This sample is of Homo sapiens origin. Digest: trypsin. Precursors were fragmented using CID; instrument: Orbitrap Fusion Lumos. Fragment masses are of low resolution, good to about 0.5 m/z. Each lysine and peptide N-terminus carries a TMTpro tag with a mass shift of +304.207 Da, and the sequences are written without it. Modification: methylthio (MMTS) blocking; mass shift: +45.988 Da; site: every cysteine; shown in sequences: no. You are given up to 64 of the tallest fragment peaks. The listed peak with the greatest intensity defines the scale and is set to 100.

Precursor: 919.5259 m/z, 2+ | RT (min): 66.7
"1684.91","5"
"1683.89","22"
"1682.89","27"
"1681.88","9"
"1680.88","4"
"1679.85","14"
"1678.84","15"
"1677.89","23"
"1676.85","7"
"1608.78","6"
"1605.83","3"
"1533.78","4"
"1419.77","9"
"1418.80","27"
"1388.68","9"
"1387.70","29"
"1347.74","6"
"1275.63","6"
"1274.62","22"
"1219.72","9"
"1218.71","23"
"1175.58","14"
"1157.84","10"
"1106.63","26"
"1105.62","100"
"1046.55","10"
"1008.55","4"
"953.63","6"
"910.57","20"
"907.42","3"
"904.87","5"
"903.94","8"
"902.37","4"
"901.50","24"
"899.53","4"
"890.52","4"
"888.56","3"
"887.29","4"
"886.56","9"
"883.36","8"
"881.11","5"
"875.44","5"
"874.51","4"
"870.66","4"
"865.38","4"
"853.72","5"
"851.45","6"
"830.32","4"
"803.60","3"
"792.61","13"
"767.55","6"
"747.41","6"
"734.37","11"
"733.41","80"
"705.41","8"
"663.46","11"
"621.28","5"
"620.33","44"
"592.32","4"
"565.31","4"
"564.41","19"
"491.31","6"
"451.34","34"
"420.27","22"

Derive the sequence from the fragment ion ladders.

The neutral mass of the precursor (m/z 919.5259, 2+) is 1837.037 Da.

y-ion series, C-terminus onward, starting at 19.018 (water plus a proton):
y1 451.34: +432.32 = K(+304.21)
y2 564.41: +113.07 = L/I
y3 663.46: +99.05 = V
y4 792.61: +129.15 = E
y6 1008.55: +215.94 = a gap (could be D + T, or E + S, in either order)
y7 1105.62: +97.07 = P
y8 1218.71: +113.09 = L/I
y9 1347.74: +129.03 = E
y10 1418.80: +71.06 = A
Remainder from the last y ion to MH+: 419.24 = D with the terminal +304.21

b ions, from the N-terminus, starting at a proton (1.007):
b1 420.27: +419.26 = D with the terminal +304.21
b2 491.31: +71.04 = A
b3 620.33: +129.02 = E
b4 733.41: +113.08 = L/I
b5 830.32: +96.91 = P
b7 1046.55: +216.23 = a gap (could be D + T, or E + S, in either order)
b8 1175.58: +129.03 = E
b9 1274.62: +99.04 = V
b10 1387.70: +113.08 = L/I
From the end of the b ladder to the whole peptide (MH+, less water): 432.33 = K(+304.21)

Partial sequence: DAELP[gap 216.23]EVLK. Any L could be I.

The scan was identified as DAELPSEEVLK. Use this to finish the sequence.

The gap of 216.23 is SE, calculated 216.075.
The whole peptide comes to 1837.033 Da, against 1837.037 measured.

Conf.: 99%
Peak assignments: 420.27 (b(1)), 451.34 (y(1)), 491.31 (b(2)), 564.41 (y(2)), 565.31 (y(2) M+1), 592.32 (a(3)), 620.33 (b(3)), 621.28 (b(3) M+1), 663.46 (y(3)), 705.41 (a(4)), 733.41 (b(4)), 734.37 (b(4) M+1), 792.61 (y(4)), 830.32 (b(5)), 899.53 (b(6)-H2O), 910.57 (precursor-H2O^2), 1008.55 (y(6)), 1046.55 (b(7)), 1105.62 (y(7)), 1106.63 (y(7) M+1), 1175.58 (b(8)), 1218.71 (y(8)), 1219.72 (y(8) M+1), 1274.62 (b(9)), 1275.63 (b(9) M+1), 1347.74 (y(9)), 1387.70 (b(10)), 1388.68 (b(10) M+1), 1418.80 (y(10)), 1419.77 (y(10) M+1)